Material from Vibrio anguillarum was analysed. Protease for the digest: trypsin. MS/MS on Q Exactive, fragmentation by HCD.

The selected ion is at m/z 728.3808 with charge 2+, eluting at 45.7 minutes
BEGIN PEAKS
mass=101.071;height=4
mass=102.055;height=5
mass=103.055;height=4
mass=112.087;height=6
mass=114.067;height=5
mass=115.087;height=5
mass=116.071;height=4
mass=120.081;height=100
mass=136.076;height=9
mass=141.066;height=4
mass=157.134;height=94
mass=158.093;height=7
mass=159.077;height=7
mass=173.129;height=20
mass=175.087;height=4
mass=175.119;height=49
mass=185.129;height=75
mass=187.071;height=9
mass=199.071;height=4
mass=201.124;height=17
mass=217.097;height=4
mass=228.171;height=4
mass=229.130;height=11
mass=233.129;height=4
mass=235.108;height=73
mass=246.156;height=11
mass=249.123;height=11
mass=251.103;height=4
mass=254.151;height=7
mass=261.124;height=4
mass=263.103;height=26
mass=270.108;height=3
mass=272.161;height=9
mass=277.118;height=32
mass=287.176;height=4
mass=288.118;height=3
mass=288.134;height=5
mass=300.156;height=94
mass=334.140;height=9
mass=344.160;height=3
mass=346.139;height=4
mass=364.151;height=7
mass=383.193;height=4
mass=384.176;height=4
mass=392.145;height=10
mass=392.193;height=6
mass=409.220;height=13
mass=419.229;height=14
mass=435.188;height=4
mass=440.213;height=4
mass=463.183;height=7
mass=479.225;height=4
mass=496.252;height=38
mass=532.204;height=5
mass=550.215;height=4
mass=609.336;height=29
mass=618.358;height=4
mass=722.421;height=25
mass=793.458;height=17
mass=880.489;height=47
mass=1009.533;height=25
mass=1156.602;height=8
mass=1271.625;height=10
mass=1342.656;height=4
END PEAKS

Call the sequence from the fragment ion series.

Taking the precursor at m/z 728.3808 with its charge of 2+, we get a neutral mass of 1454.747 Da.

y-ion ladder, read starting at the C-terminus, from H2O plus a proton (19.018):
y1 175.119: +156.101 = R
y2 246.156: +71.037 = A
y3 409.220: +163.064 = Y
y4 496.252: +87.032 = S
y5 609.336: +113.084 = L/I
y6 722.421: +113.085 = L/I
y7 793.458: +71.037 = A
y8 880.489: +87.031 = S
y9 1009.533: +129.044 = E
y10 1156.602: +147.069 = F
y11 1271.625: +115.023 = D
y12 1342.656: +71.031 = A
Delta (MH+ - last y): 113.10 = L/I

b ladder, read from the N-terminal end, beginning with a proton (1.007):
b2 185.129: +184.122 = maybe A + L/I; order not shown
b3 300.156: +115.027 = D

We match the spectrum to LADFESALLSYAR, calculated mass 1454.741 Da. Caveat: nothing in these steps tells L from I.

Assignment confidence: 0.99
Peak annotations: [(120.081, "imm(F)"), (300.156, "b3"), (157.134, "a2"), (185.129, "b2"), (235.108, "YA internal"), (175.119, "y1"), (880.489, "y8"), (496.252, "y4"), (277.118, "FE internal"), (609.336, "y5"), (263.103, "DF internal"), (1009.533, "y9"), (722.421, "y6"), (173.129, "LS-CO internal"), (793.458, "y7"), (201.124, "LS internal"), (409.220, "y3"), (249.123, "FE-CO internal"), (229.130, "y2-NH3"), (246.156, "y2"), (392.145, "DFE internal"), (1271.625, "y11"), (334.140, "ADF internal"), (136.076, "imm(Y)"), (187.071, "AD internal"), (272.161, "a3"), (1156.602, "y10"), (158.093, "y1-NH3"), (159.077, "SA internal"), (364.151, "FES internal"), (463.183, "ADFE internal"), (392.193, "y3-NH3"), (112.087, "imm(R-NH3)"), (102.055, "imm(E)"), (435.188, "FESA internal"), (251.103, "SY internal"), (1342.656, "y12"), (479.225, "y4-NH3"), (346.139, "FES-H2O internal"), (141.066, "SA-H2O internal"), (270.108, "ESA-H2O internal"), (288.118, "ESA internal")]